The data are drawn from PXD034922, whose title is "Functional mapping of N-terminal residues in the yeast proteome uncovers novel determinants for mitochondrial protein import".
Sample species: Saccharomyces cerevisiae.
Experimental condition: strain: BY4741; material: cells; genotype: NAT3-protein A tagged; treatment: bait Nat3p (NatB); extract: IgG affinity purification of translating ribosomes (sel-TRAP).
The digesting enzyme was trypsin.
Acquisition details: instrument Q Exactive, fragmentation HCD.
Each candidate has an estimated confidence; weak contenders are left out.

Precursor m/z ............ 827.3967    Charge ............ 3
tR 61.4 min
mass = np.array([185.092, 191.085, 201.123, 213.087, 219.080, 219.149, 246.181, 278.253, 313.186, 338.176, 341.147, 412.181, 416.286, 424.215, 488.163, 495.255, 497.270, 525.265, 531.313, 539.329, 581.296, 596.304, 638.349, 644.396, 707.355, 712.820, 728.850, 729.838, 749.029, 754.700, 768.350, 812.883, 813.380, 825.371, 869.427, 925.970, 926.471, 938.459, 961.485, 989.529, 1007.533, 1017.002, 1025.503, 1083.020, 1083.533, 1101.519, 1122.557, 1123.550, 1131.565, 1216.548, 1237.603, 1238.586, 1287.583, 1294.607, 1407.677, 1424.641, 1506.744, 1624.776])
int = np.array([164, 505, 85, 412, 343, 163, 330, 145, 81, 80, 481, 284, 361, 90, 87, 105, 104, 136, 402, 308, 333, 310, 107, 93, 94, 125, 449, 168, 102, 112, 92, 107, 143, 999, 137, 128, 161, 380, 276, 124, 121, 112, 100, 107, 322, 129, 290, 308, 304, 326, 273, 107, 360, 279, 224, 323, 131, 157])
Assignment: MSPDQALLSLHADYIGGDTANYK
How sure: 0.99
Lower-ranked matches: none in contention
Calculated mass: 2479.1689 Da | Precursor mass error: -0.3 ppm | Explained intensity: 61% | Bond coverage: 17 of 22 | Stretches of unproven order: M1-S2, S9-L10, G17-D18, N21-K23
Peaks accounted for: 424.215 y3; 495.255 y4; 596.304 y5; 768.350 y7; 825.371 y8; 938.459 y9; 1101.519 y10; 1216.548 y11; 1287.583 y12; 1424.641 y13; 712.820 y13²⁺; 1624.776 y15; 812.883 y15²⁺; 869.427 y16²⁺; 925.970 y17²⁺; 961.485 y18²⁺; 1025.503 y19²⁺; 1083.020 y20²⁺; 1131.565 y21²⁺; 754.700 y21³⁺; 219.080 b2; 1017.002 y19-NH3²⁺; 1122.557 y21-H2O²⁺; 191.085 a2; 185.092 internal SP; 201.123 internal LS; 213.087 internal PD; 313.186 internal QAL; 341.147 internal PDQ; 412.181 internal PDQA; 525.265 internal PDQAL; 638.349 internal PDQALL; 813.380 y15²⁺+i; 926.471 y17²⁺+i